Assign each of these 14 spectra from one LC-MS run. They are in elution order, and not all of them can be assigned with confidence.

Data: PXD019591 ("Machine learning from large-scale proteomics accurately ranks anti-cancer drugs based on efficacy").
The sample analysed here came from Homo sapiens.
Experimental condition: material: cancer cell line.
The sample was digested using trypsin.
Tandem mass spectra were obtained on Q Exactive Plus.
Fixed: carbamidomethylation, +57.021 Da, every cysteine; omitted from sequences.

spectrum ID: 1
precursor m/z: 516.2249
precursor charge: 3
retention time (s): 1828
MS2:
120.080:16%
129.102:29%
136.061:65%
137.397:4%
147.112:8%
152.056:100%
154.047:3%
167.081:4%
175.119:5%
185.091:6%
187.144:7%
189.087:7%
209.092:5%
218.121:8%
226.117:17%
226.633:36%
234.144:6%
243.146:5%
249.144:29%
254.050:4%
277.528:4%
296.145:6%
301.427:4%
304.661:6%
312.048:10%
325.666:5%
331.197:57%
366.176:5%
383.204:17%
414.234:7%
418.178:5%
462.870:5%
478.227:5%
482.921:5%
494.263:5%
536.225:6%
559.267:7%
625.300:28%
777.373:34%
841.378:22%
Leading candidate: NKAS[+79.9663]PQSEFM[+15.9949]PSK
Est. probability: 0.99
Other candidates: n/a
Mods: phosphorylation on S4 and oxidation on M10
Fragment matches: 120.080 [imm. F] | 129.102 [y1-H2O] | 147.112 [y1] | 226.117 [b2-NH3] | 234.144 [y2] | 243.146 [b2] | 304.661 [b6-H3PO4(2+)] | 331.197 [y3] | 383.204 [b4-H3PO4] | 414.234 [y4-CH4SO] | 478.227 [y4] | 625.300 [y5] | 777.373 [y7-CH4SO] | 841.378 [y7]

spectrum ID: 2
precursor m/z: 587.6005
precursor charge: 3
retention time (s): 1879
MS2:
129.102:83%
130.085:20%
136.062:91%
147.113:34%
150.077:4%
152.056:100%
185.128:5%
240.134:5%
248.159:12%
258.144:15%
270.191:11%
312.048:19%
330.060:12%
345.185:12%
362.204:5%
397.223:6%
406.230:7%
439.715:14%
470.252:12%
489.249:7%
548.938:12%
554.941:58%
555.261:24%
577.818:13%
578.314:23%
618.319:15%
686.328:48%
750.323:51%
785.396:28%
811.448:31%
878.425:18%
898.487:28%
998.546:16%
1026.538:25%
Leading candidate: RLS[+79.9663]MSEVKDDNSATK
Est. probability: 0.80
Other candidates: RLSMS[+79.9663]EVKDDNSATK 0.15
Positional isomers that this scan does not fully resolve.
Fragment matches, assuming the first: 129.102 [y1-H2O] | 130.085 [y1-NH3] | 147.113 [y1] | 248.159 [y2] | 270.191 [b2] | 406.230 [y4] | 439.715 [y8(2+)] | 470.252 [b4-H3PO4] | 489.249 [y9(2+)] | 554.941 [precursor-H3PO4(3+)] | 686.328 [b6-H3PO4] | 750.323 [y7] | 785.396 [b7-H3PO4] | 878.425 [y8]

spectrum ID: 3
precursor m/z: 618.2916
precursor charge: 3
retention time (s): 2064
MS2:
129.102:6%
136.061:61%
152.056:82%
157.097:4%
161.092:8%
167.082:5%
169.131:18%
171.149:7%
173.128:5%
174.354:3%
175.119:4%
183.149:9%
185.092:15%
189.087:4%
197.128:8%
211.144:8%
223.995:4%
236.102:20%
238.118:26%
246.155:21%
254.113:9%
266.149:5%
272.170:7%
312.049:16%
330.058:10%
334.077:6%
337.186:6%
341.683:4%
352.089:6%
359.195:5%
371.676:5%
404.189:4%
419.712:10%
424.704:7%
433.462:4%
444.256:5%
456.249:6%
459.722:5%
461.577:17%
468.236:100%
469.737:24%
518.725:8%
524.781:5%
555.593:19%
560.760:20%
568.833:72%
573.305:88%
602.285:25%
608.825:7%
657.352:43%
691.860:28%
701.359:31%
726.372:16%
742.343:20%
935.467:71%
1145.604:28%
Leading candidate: TSPSS[+79.9663]PAPLPHQEATPR
Est. probability: 0.90
Other candidates: TS[+79.9663]PSSPAPLPHQEATPR 0.05
Positional isomers that this scan does not fully resolve.
Mods: phosphorylation on S5
Fragment matches, assuming the first: 157.097 [internal-SP-CO] | 161.092 [a2] | 167.082 [internal-SP-H2O] | 175.119 [y1] | 183.149 [internal-PL-CO] | 185.092 [internal-SP] | 189.087 [b2] | 211.144 [internal-PL] | 266.149 [internal-PAP] | 272.170 [y2] | 334.077 [internal-PSS[+79.9663]-H2O] | 352.089 [internal-PSS[+79.9663]] | 419.712 [y7(2+)] | 444.256 [y4] | 459.722 [y8-NH3(2+)] | 468.236 [y8(2+)] | 524.781 [y9(2+)] | 555.593 [y15(3+)] | 573.305 [y5] | 608.825 [y11(2+)] | 657.352 [y12(2+)] | 691.860 [y13-H3PO4(2+)] | 701.359 [y6] | 935.467 [y8] | 1145.604 [y10]

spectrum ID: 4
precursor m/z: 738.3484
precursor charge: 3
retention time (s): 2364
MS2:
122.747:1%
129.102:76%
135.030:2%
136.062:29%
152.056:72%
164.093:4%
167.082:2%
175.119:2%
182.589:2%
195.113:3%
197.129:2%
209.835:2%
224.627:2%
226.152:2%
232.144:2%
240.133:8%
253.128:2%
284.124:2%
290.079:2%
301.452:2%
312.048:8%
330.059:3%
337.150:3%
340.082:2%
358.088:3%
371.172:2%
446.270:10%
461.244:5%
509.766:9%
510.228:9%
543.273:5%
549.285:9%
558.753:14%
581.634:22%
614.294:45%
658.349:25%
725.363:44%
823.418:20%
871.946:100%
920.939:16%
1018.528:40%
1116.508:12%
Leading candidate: DEKPPLCEKPPPS[+79.9663]PDITGR
Est. probability: 0.90
Other candidates: n/a
Mods: phosphorylation on S13
Fragment matches: 175.119 [y1] | 195.113 [internal-PP] | 226.152 [internal-KP] | 232.144 [y2] | 290.079 [internal-CE] | 371.172 [internal-PLC] | 446.270 [y4] | 461.244 [y9-H3PO4(2+)] | 509.766 [y10-H3PO4(2+)] | 510.228 [y9(2+)] | 558.753 [y10(2+)] | 614.294 [y11-NH3(2+)] | 658.349 [y6] | 725.363 [internal-PPLCEK] | 823.418 [y15-H3PO4(2+)] | 871.946 [y16-H3PO4(2+)] | 920.939 [y16(2+)] | 1018.528 [y10-H3PO4] | 1116.508 [y10]

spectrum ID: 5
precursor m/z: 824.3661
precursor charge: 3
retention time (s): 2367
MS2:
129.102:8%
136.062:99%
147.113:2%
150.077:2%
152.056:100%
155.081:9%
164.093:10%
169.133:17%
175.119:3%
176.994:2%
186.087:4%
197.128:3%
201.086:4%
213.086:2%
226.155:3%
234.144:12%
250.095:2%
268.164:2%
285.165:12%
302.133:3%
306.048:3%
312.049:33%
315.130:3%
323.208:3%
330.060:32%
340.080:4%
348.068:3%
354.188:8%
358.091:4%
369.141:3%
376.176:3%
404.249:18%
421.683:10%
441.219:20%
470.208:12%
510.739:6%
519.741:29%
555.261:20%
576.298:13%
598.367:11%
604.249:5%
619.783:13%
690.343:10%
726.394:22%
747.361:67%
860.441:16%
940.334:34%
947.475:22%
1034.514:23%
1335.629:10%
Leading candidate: RQSS[+79.9663]PSCGPVAETSSIGNGDGISK
Est. probability: 0.55
Other candidates: RQS[+79.9663]SPSCGPVAETSSIGNGDGISK 0.35; RQSSPS[+79.9663]CGPVAETSSIGNGDGISK 0.05
Positional isomers that this scan does not fully resolve.
Fragment matches, assuming the first: 129.102 [y1-H2O] | 147.113 [y1] | 155.081 [internal-GP] | 169.133 [internal-PV-CO] | 197.128 [internal-PV] | 201.086 [internal-AE] | 234.144 [y2] | 268.164 [internal-PVA] | 285.165 [b2] | 302.133 [internal-AET] | 354.188 [b3-H2O] | 404.249 [y4] | 421.683 [b8-H3PO4(2+)] | 441.219 [b4-H3PO4] | 470.208 [b9-H3PO4(2+)] | 519.741 [b10-H3PO4(2+)] | 555.261 [b11-H3PO4(2+)] | 576.298 [y6] | 604.249 [b11(2+)] | 619.783 [b12-H3PO4(2+)] | 690.343 [y7] | 747.361 [y8] | 860.441 [y9] | 940.334 [b8] | 947.475 [y10] | 1034.514 [y11] | 1335.629 [y14]

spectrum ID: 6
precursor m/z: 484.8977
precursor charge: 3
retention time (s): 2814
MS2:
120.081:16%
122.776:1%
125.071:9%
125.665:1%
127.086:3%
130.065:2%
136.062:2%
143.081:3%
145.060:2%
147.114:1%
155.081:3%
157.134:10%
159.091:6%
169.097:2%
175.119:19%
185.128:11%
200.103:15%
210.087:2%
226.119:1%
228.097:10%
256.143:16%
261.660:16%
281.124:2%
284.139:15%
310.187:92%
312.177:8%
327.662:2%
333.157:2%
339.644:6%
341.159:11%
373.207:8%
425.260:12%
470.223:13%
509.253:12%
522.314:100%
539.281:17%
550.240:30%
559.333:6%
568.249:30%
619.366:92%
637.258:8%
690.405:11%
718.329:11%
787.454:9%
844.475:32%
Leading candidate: GST[+79.9663]PWGPAPPLHR
Est. probability: 0.90
Other candidates: GS[+79.9663]TPWGPAPPLHR 0.05
Positional isomers that this scan does not fully resolve.
Mods: phosphorylation on T3
Fragment matches, assuming the first: 127.086 [internal-GP-CO] | 145.060 [b2] | 155.081 [internal-GP] | 159.091 [imm. W] | 169.097 [internal-PA] | 175.119 [y1] | 226.119 [internal-GPA] | 228.097 [b3-H3PO4] | 256.143 [internal-PW-CO] | 261.660 [y4(2+)] | 284.139 [internal-PW] | 310.187 [y5(2+)] | 312.177 [y2] | 341.159 [internal-PWG] | 425.260 [y3] | 522.314 [y4] | 568.249 [b6-H3PO4] | 619.366 [y5] | 690.405 [y6] | 787.454 [y7] | 844.475 [y8]

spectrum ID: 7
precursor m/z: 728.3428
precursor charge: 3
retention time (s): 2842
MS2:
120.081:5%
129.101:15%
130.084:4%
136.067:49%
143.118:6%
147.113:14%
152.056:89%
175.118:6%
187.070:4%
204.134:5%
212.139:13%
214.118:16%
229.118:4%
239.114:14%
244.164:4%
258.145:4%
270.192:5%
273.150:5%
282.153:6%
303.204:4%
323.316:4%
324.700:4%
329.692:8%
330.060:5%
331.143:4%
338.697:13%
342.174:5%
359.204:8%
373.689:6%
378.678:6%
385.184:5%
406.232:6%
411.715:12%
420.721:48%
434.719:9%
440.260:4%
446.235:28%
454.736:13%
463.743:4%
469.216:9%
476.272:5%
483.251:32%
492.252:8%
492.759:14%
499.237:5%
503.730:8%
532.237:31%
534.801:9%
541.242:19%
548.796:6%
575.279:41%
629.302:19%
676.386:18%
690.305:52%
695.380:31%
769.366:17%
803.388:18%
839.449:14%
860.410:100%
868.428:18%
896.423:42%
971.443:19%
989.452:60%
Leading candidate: RISHS[+79.9663]LYSGIEGLDESPSR
Est. probability: 0.50
Other candidates: RIS[+79.9663]HSLYSGIEGLDESPSR 0.50
Positional isomers that this scan does not fully resolve.
Fragment matches, assuming the first: 175.118 [y1] | 187.070 [internal-EG] | 229.118 [internal-LD] | 258.145 [internal-SGI] | 270.192 [b2] | 282.153 [b5-H3PO4(2+)] | 331.143 [b5(2+)] | 338.697 [b6-H3PO4(2+)] | 342.174 [y3-NH3] | 359.204 [y3] | 378.678 [b6-H2O(2+)] | 446.235 [y4] | 463.743 [b8-H3PO4(2+)] | 469.216 [b7(2+)] | 476.272 [b4-H2O] | 492.252 [b9-H3PO4(2+)] | 503.730 [b8-H2O(2+)] | 532.237 [b9-H2O(2+)] | 541.242 [b9(2+)] | 548.796 [b10-H3PO4(2+)] | 575.279 [y5] | 676.386 [b6-H3PO4] | 690.305 [y6] | 803.388 [y7] | 839.449 [b7-H3PO4] | 860.410 [y8] | 971.443 [y9-H2O] | 989.452 [y9]

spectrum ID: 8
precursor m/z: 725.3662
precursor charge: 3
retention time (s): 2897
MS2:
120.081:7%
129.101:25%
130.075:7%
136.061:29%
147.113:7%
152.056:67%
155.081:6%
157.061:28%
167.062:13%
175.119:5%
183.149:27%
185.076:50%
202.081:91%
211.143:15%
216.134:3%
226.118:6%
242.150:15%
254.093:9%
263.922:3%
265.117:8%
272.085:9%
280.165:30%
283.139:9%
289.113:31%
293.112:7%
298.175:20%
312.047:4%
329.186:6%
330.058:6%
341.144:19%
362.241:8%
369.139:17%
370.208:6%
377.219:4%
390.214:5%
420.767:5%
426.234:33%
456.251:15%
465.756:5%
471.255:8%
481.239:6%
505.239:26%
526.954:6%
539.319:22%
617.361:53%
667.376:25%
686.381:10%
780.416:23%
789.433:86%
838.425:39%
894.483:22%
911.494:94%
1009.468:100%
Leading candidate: SNSPLPSIQLQPQS[+79.9663]PSASKK
Est. probability: 0.90
Other candidates: n/a
Mods: phosphorylation on S14
Fragment matches: 129.101 [y1-H2O] | 147.113 [y1] | 183.149 [internal-PL-CO] | 202.081 [b2] | 211.143 [internal-PL] | 216.134 [internal-SK] | 226.118 [internal-QP] | 242.150 [internal-IQ] | 272.085 [b3-NH3] | 280.165 [internal-SPL-H2O] | 289.113 [b3] | 298.175 [internal-SPL] | 362.241 [y3] | 369.139 [b4-NH3] | 370.208 [internal-QLQ] | 426.234 [internal-PSIQ] | 456.251 [y9-H3PO4(2+)] | 471.255 [internal-PSASK] | 481.239 [b5-H2O] | 505.239 [y9(2+)] | 539.319 [internal-PSIQL] | 617.361 [y6] | 667.376 [internal-PSIQLQ] | 686.381 [y7-H3PO4] | 789.433 [y15-H3PO4(2+)] | 838.425 [y15(2+)] | 911.494 [y9-H3PO4] | 1009.468 [y9]

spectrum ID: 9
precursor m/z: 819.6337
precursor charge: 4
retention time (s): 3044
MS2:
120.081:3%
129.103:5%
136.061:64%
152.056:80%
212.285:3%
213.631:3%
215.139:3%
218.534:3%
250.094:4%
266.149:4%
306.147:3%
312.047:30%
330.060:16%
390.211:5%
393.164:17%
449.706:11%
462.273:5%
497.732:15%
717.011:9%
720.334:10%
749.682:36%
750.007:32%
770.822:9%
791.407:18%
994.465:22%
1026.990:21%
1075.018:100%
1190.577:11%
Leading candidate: M[+15.9949]GQAPSQSLLPPAQDQPRS[+79.9663]PVPSAFSDQSR
Est. probability: 0.60
Other candidates: n/a
Fragment matches: 120.081 [imm. F] | 266.149 [internal-PPA] | 306.147 [internal-SAF] | 390.211 [y3] | 497.732 [y9(2+)] | 749.682 [y20(3+)] | 994.465 [y9] | 1075.018 [y20-H3PO4(2+)] | 1190.577 [y11]

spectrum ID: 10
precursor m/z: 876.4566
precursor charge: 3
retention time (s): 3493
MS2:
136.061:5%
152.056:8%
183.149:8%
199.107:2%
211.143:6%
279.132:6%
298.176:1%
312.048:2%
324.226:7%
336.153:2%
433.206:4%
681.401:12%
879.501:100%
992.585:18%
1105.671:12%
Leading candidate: VRASLDSAGGSGSS[+79.9663]PILLPTPVVGGPR
Est. probability: 0.30
Other candidates: VRAS[+79.9663]LDSAGGSGSSPILLPTPVVGGPR 0.10; VRASLDS[+79.9663]AGGSGSSPILLPTPVVGGPR 0.05; VRASLDSAGGSGS[+79.9663]SPILLPTPVVGGPR 0.05
Positional isomers that this scan does not fully resolve.
Fragment matches, assuming the first: 183.149 [internal-PI-CO] | 199.107 [internal-PT] | 211.143 [internal-PI] | 298.176 [internal-TPV] | 324.226 [internal-PIL] | 681.401 [y7] | 879.501 [y9] | 992.585 [y10] | 1105.671 [y11]

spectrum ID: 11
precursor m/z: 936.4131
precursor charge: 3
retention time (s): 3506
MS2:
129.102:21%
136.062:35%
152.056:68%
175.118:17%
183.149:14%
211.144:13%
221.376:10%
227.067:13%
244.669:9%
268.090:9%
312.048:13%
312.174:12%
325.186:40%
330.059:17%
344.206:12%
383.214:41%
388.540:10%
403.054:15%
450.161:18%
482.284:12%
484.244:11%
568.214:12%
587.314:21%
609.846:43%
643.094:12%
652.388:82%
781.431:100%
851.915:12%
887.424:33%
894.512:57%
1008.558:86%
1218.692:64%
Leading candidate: EATS[+79.9663]DPSRT[+79.9663]PEEEPLNLEGLVAHR
Est. probability: 0.30
Other candidates: EATS[+79.9663]DPS[+79.9663]RTPEEEPLNLEGLVAHR 0.15; EATSDPS[+79.9663]RT[+79.9663]PEEEPLNLEGLVAHR 0.15; EAT[+79.9663]SDPSRT[+79.9663]PEEEPLNLEGLVAHR 0.10
Positional isomers that this scan does not fully resolve.
Fragment matches, assuming the first: 175.118 [y1] | 183.149 [internal-PL-CO] | 211.144 [internal-PL] | 312.174 [y2] | 325.186 [internal-PLN] | 383.214 [y3] | 482.284 [y4] | 609.846 [y11(2+)] | 652.388 [y6] | 781.431 [y7] | 894.512 [y8] | 1008.558 [y9] | 1218.692 [y11]

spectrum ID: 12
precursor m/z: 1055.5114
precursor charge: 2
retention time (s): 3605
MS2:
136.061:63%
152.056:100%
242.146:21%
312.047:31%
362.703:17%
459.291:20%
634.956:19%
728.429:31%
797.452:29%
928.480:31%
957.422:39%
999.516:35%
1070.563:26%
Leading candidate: GAILSEEELAAMS[+79.9663]PTAAAVAK
Est. probability: 0.90
Other candidates: n/a
Mods: phosphorylation on S13
Fragment matches: 242.146 [b3] | 459.291 [y5] | 728.429 [y8] | 797.452 [y9-H3PO4] | 928.480 [y10-H3PO4] | 999.516 [y11-H3PO4] | 1070.563 [y12-H3PO4]

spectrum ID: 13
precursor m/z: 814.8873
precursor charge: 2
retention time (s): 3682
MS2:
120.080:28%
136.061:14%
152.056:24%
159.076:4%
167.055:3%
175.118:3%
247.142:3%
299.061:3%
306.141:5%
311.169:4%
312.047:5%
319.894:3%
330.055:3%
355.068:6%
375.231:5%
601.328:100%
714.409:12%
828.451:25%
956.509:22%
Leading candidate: SAFS[+79.9663]SLQNIPESLR
Est. probability: 0.55
Other candidates: SAFSS[+79.9663]LQNIPESLR 0.45
Positional isomers that this scan does not fully resolve.
Fragment matches, assuming the first: 120.080 [imm. F] | 159.076 [b2] | 175.118 [y1] | 306.141 [b3] | 375.231 [y3] | 601.328 [y5] | 714.409 [y6] | 828.451 [y7] | 956.509 [y8]

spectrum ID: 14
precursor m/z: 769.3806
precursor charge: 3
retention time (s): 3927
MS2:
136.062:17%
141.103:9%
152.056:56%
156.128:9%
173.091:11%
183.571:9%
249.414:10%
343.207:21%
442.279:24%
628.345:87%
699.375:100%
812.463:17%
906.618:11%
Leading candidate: TALPTSGSS[+79.9663]AGELELLAGEVPAR
Est. probability: 0.25
Other candidates: TALPTSGS[+79.9663]SAGELELLAGEVPAR 0.25; TALPTS[+79.9663]GSSAGELELLAGEVPAR 0.20; TALPT[+79.9663]SGSSAGELELLAGEVPAR 0.15
Positional isomers that this scan does not fully resolve.
Fragment matches, assuming the first: 173.091 [b2] | 343.207 [y3] | 442.279 [y4] | 628.345 [y6] | 699.375 [y7] | 812.463 [y8]